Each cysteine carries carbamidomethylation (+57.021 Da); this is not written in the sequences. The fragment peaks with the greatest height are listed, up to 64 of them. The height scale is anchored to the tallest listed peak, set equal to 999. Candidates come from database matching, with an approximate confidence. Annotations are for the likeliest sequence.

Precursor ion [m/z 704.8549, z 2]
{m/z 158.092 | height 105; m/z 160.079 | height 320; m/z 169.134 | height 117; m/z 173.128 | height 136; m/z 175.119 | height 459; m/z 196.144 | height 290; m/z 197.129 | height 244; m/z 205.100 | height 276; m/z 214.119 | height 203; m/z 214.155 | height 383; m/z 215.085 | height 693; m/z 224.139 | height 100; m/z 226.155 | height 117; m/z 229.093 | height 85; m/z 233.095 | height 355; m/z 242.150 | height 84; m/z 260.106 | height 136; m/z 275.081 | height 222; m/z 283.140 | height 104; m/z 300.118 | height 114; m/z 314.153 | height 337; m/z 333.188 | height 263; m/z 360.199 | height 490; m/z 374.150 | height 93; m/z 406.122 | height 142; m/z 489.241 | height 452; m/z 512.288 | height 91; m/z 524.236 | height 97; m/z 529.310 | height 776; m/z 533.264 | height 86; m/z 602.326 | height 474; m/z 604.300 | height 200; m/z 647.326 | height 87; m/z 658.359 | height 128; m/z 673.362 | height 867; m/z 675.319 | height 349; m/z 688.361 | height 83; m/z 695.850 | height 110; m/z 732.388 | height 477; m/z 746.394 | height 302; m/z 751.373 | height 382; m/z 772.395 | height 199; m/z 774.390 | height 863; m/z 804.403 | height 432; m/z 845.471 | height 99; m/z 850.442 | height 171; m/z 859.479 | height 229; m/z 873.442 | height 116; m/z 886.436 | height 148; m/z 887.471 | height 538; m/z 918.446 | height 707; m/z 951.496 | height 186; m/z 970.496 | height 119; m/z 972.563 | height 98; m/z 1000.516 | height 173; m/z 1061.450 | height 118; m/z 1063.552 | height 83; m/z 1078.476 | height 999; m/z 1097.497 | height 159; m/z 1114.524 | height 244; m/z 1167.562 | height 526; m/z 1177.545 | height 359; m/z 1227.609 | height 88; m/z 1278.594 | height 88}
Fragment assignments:
175.12 y1
533.26 y4
604.30 y5
751.37 y6
850.44 y7
951.50 y8
1167.56 y10
242.15 b2
158.09 y1-17
224.14 b2-18
214.16 a2
695.85 p-18(2+)
Matches:
- QISETVFAQTER: high, 99%
Modified residues: none
Formula: C60H97N17O22
Calculated monoisotopic mass: 1407.6994 Da
Error: -3.0 ppm
Explained intensity: 16%
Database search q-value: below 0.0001
Source protein: DUF502 domain-containing protein (SPO2062, Q5LRR3)
Location: 120-131
Organism: Ruegeria pomeroyi
Precursor neutral mass: 1407.695 Da
Further peaks fit a co-eluting peptide: MTVCNMAIEGGAR, 2+, precursor 705.32. Ions: b2 233.10, y4 360.20, y5 489.24, y6 602.33, y7 673.36, y8 804.40, y9 918.45, y10 1078.48, y11 1177.55, y12 1278.59

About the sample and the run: Organisms in this study: Alteromonas macleodii and Ruegeria pomeroyi DSS-3. Experimental condition: strain: DSS-3; material: cells; medium: glucose + acetate. The peptides come from proteins digested with trypsin. Acquired on Orbitrap Fusion.